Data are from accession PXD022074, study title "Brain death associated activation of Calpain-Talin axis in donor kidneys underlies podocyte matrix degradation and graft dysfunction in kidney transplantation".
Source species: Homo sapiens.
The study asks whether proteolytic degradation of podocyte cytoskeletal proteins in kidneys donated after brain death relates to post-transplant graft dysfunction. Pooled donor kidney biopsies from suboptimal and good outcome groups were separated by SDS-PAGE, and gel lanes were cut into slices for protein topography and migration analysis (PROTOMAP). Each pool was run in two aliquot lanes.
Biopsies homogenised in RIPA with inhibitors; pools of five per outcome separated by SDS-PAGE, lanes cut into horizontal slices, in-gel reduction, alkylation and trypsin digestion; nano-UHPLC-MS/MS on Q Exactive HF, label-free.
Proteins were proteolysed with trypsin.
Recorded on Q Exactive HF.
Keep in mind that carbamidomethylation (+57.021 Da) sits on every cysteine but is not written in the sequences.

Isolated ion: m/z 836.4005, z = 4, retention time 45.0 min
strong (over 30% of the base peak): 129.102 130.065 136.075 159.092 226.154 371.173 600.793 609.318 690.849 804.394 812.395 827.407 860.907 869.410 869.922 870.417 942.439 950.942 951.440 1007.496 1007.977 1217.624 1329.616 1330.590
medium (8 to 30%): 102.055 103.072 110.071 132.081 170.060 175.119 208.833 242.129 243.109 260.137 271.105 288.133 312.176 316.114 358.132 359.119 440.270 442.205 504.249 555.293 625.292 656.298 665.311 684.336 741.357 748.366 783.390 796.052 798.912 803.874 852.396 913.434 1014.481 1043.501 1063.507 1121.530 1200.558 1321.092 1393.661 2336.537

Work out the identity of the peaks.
{"y3 +RHK": 440.270, "y4 +D": 555.293, "y5 +E": 684.336, "y6 +V": 783.390, "y8 +HS": 1007.496, "y8++": 504.249, "y10 +PI": 1217.624, "y10++": 609.318, "y11++ +Y": 690.849, "y12++ +D": 748.366, "y13++ +Q": 812.395, "y14++ +N": 869.410, "y15++ +Y": 950.942, "y23++": 1393.661, "b2 +WT": 288.133, "b9": 1014.481, "b11 +AD": 1200.558, "b11++": 600.793, "b12 +E": 1329.616, "b12++": 665.311, "y1-H2O": 129.102, "y13-NH3++": 803.874, "y14-NH3++": 860.907, "y15-NH3++": 942.439, "y17-NH3++": 1063.507, "y22-NH3++": 1321.092, "b3-H2O": 371.173, "b4-H2O": 442.205, "b12-H2O++": 656.298, "a2": 260.137, "int PK": 226.154, "int NQ": 243.109, "int ADE": 316.114, "int NQD": 358.132, "immonium E": 102.055, "immonium H": 110.071, "immonium Y": 136.075, "immonium W": 159.092, "y15++ iso1": 951.440}

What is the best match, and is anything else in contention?
WTTAPKPTMADELYNQDYPIHSVEDRHK
Confidence in the match: 99%

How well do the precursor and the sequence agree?
The theoretical value, m/z 836.4017, yields a relative error of -1.4 ppm.

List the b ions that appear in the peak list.
b2, b9, b11 and b12.

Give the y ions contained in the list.
y3, y4, y5, y6, y8, y10, y11, y12, y13, y14, y15 and y23.

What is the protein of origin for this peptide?
Glycine amidinotransferase, mitochondrial (GATM, P50440), residues 210 to 237.